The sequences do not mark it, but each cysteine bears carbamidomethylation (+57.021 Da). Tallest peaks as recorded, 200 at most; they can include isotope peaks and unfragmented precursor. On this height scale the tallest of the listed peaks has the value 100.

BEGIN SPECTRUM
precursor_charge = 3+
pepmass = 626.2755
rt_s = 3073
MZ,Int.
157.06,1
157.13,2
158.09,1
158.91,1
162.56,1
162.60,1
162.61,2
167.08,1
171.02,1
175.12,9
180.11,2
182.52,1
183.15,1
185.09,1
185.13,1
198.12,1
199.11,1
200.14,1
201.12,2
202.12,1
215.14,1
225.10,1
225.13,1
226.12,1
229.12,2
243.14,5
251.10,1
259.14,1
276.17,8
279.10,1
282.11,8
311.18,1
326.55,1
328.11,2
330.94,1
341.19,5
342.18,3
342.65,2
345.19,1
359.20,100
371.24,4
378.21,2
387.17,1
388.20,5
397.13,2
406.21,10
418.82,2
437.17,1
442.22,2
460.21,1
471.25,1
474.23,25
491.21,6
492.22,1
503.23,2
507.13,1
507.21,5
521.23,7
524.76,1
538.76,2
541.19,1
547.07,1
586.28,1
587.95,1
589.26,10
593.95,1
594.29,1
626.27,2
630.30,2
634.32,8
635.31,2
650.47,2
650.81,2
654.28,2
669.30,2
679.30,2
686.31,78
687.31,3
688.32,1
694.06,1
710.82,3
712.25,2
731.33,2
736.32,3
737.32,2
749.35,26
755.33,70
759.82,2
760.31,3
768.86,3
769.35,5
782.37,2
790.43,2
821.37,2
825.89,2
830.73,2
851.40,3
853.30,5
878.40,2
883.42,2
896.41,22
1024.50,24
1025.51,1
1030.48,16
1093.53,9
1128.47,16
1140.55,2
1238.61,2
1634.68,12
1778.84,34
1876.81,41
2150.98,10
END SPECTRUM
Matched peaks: 158.09 [y1-17], 167.08 [internal PS-18], 175.12 [y1], 185.09 [internal PS], 201.12 [internal DL-28], 225.13 [b3-18], 226.12 [b3-17], 229.12 [internal DL], 243.14 [b3], 251.10 [internal YD-28], 276.17 [internal FK], 279.10 [internal YD], 328.11 [internal PDD], 341.19 [y3-18], 342.18 [y3-17], 359.20 [y3], 378.21 [a4], 388.20 [b4-18], 406.21 [b4], 442.22 [y8-98^2], 474.23 [y4], 491.21 [y8^2], 507.21 [internal YDLD], 521.23 [b5], 589.26 [y5], 626.27 [parent^3], 634.32 [b6], 686.31 [y6], 687.31 [y6+i], 710.82 [b13-98^2], 731.33 [b7-18], 749.35 [b7], 755.33 [y7-98], 768.86 [y13-98^2], 853.30 [y7], 878.40 [b8-18], 883.42 [y8-98], 896.41 [b8], 1024.50 [b9], 1025.51 [b9+i], 1030.48 [y9-98], 1093.53 [b10-98], 1128.47 [y9], 1634.68 [y13], 1876.81 [parent]
What it could be:
- GGKYDLDFKS[Phospho]PDDPSR - confident
PTMs: phosphorylation on S10 | Formula: C78H118N21O31P | Calculated mass: 1875.8040 Da | Explained intensity: 78% | Backbone bonds with an ion: 12 of 15 | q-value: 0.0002 | Precursor neutral mass: 1875.805 Da | Stretches of unproven order: G1-K3, P14-S15

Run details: This one is from Carassius carassius. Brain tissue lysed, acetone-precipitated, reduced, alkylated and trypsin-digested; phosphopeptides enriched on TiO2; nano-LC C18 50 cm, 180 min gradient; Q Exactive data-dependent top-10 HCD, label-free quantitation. Protein digestion was performed with trypsin. The measurements were made on Q Exactive.